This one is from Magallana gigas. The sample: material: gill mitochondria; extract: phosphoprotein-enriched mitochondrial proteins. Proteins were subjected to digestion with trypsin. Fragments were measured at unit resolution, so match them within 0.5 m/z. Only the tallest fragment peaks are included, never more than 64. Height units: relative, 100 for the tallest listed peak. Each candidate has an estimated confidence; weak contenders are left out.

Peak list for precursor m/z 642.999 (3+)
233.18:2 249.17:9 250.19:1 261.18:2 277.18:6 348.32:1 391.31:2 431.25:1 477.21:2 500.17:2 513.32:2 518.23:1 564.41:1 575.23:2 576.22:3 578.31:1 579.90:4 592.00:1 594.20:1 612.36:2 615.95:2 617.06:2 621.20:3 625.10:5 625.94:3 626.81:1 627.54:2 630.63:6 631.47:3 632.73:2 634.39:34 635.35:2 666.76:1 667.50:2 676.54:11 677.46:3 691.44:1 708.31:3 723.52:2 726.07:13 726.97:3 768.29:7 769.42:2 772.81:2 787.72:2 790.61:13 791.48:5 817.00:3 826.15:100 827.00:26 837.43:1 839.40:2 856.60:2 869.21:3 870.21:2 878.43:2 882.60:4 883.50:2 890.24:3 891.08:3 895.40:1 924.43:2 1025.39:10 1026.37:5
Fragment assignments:
mz,ion
249.17,a2
277.18,b2
576.22,b5
632.73,y11++
676.54,y12++
726.07,y13++
790.61,y14++
826.15,y15++
891.08,b16++
ID: YLAEVSDGEQYQAVVKK
Estimated probability: 0.99
Other contenders: none in contention
Modified residues: none | Elemental formula: C86H135N21O29 | Theoretical neutral mass: 1925.9735 Da | Bond coverage: 6 of 16 | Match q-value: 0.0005 | Residues whose order the peaks leave open: Y1-L2, D7-K16